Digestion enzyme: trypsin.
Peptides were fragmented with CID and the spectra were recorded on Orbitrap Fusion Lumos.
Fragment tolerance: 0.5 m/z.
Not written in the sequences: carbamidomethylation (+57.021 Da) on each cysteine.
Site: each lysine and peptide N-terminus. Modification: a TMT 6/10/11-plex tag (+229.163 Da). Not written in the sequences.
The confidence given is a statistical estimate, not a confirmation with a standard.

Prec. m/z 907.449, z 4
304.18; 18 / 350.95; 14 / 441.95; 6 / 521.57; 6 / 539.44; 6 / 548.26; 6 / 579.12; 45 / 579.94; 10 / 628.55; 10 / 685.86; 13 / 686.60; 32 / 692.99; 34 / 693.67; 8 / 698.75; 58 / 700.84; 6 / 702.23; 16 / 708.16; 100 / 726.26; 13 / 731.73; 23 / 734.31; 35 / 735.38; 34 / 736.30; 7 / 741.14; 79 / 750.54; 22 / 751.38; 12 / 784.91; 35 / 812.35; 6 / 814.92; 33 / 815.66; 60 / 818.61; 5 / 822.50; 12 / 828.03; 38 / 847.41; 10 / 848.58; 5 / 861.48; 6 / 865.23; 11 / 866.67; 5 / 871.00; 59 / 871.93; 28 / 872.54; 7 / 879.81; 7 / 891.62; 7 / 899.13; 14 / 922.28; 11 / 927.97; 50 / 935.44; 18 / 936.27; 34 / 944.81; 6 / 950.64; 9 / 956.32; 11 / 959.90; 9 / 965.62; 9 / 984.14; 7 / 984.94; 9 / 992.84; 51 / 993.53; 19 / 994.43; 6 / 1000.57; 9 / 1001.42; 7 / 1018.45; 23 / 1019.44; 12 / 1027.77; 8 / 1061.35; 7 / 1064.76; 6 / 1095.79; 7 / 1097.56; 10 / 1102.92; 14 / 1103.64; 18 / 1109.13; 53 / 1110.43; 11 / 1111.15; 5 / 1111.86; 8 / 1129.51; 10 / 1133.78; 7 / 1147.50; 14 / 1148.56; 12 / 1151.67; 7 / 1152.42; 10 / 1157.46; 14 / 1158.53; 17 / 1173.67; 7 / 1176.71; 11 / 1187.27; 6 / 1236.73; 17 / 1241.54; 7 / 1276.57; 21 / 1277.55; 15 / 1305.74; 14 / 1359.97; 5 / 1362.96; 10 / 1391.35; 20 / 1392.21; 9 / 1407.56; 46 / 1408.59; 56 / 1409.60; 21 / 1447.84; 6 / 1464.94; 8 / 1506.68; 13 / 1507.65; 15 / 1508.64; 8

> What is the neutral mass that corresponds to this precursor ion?
Applying (m/z − 1.00728) × 4 yields 3625.767 Da.

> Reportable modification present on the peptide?
No, nothing to report.

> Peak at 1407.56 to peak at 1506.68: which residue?
A residue mass of 99.07, that of valine (V), matches the observed gap of 99.12.

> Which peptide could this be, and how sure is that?
LKPLMDVDEEIQNHVMEENGIGEEDER
Match probability: 99%

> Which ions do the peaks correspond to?
304.18 y2, 350.95 b2²⁺, 521.57 b5²⁺, 548.26 y4, 579.12 b6²⁺, 628.55 b7²⁺, 685.86 b8²⁺, 708.16 b14³⁺, 734.31 y6, 741.14 b15³⁺, 750.54 b9²⁺, 814.92 b10²⁺, 822.50 y14²⁺, 847.41 y7, 848.58 y7 13C, 992.84 b13²⁺, 1018.45 y9, 1019.44 y9 13C, 1061.35 b14²⁺, 1110.43 b15²⁺, 1147.50 y10, 1148.56 y10 13C, 1276.57 y11, 1277.55 y11 13C, 1407.56 y12, 1506.68 y13, 1507.65 y13 13C

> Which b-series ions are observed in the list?
b2, b5, b6, b7, b8, b9, b10, b13, b14 and b15.